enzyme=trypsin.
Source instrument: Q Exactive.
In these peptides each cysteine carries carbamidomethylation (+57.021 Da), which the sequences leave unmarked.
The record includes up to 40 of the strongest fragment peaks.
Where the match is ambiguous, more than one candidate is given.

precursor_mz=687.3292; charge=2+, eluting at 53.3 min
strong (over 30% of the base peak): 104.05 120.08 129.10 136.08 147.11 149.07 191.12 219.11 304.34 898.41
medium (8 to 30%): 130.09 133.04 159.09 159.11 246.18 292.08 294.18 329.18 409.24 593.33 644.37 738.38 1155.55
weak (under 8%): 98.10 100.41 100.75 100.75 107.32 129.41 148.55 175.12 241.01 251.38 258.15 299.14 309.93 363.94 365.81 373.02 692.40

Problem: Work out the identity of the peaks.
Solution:
120.08  Imm-F
129.10  y1-H2O
130.09  y1-NH3
133.04  Imm-C(cam)
136.08  Imm-Y
147.11  y1
191.12  a2
219.11  b2
246.18  y2
258.15  int. SGI
409.24  y3
738.38  y6
898.41  y7
1155.55  y10

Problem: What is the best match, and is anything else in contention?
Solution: AFSGICNTNYVK (confidence 99%)

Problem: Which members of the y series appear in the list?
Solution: y1, y2, y3, y6, y7 and y10.

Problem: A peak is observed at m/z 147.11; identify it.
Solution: The identity of the m/z 147.11 peak is y1: the last residue (K), charge 1+.

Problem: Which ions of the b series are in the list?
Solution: b2.